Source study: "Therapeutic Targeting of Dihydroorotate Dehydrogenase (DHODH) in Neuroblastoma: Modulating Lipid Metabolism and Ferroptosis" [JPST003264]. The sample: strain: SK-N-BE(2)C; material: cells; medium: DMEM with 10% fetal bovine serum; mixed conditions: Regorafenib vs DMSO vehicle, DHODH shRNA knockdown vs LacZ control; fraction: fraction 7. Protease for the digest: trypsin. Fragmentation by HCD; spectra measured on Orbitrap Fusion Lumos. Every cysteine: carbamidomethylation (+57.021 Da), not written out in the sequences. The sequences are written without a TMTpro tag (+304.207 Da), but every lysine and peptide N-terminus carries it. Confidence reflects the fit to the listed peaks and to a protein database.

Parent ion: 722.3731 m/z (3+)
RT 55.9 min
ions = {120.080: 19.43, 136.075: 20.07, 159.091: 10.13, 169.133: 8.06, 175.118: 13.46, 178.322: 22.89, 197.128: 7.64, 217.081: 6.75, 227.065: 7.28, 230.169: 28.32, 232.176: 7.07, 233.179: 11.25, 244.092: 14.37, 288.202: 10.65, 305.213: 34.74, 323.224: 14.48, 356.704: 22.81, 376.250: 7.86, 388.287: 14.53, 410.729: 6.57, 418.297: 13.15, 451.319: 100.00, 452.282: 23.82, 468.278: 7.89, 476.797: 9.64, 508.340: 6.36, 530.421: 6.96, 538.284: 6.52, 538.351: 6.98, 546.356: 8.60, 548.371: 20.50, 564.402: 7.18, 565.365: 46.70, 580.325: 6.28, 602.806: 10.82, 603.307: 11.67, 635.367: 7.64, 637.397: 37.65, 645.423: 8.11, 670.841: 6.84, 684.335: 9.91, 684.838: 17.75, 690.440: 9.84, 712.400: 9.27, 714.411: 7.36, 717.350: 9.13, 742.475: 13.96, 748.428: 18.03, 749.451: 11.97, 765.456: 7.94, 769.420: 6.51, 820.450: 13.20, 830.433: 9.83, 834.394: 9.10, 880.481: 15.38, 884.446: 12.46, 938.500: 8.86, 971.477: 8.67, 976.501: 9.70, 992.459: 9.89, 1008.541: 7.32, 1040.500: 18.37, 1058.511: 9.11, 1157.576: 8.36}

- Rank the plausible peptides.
  FIM[+15.9949]GDSSVQDQWK [99%]

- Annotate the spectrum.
  y1	451.319
y2	637.397
y3	765.456
y4	880.481
y5	1008.541
b1	452.282
b2	565.365
b3	712.400
b4	769.420
b5	884.446
b6	971.477
b7	1058.511
b8	1157.576
y3-NH3	748.428
b5-CH4SO	820.450
b7-H2O	1040.500
imm F	120.080
imm W	159.091
intact tag	305.213

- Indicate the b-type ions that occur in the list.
  b1, b2, b3, b4, b5, b6, b7 and b8.